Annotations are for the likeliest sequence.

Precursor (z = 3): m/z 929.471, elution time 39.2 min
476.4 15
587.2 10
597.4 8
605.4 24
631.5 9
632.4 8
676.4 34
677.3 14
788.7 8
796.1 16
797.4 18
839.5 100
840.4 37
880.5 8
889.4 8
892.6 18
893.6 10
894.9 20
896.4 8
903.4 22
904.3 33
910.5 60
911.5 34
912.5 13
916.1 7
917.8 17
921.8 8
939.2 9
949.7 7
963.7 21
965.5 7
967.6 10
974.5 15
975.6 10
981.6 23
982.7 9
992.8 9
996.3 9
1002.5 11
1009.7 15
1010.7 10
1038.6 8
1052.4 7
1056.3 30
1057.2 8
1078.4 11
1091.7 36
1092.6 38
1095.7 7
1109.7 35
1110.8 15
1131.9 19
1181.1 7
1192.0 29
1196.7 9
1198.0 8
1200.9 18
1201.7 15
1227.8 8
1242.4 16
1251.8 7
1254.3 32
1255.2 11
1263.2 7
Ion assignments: 476.4 is y(4), 605.4 is y(5), 676.4 is y(6), 910.5 is y(8), 1009.7 is y(9), 796.1 is y(14)++, 903.4 is y(17)++, 1052.4 is y(20)++, 1095.7 is y(21)++, 1200.9 is y(23)++, 597.4 is b(6), 981.6 is b(10), 1038.6 is b(11), 1109.7 is b(12), 1196.7 is b(13), 974.5 is b(20)++, 1056.3 is b(21)++, 1263.2 is b(25)++, 892.6 is b(9)-H2O, 963.7 is b(10)-H2O, 880.5 is b(18)-H2O++, 965.5 is b(20)-H2O++, 1254.3 is b(25)-H2O++, 839.5 is y(7) or y(15)++, 939.2 is b(19)++ or y(18)++, 1091.7 is b(22)++ or b(12)-H2O, 677.3 is y(6) iso1, 893.6 is b(9)-H2O iso1, 911.5 is y(8) iso1, 982.7 is b(10) iso1, 1110.8 is b(12) iso1
Call: VSVTPISLIAGASSDTDYVAYAETLDK
Probability: 99%
Other contenders: none close
Molecular formula: C123H196N28O45; Bond coverage: 14 of 26

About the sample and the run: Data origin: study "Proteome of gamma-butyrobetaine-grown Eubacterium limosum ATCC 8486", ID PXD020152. The sample comes from Eubacterium limosum. Sample conditions: strain: ATCC 8486; genome: CP019962.1; material: cells; treatment: gamma-butyrobetaine as growth substrate; dose: 50 mM; medium: defined anaerobic low salt medium. enzyme=trypsin. The instrument was Orbitrap Fusion. The fragment scans are low resolution (about ±0.5 m/z).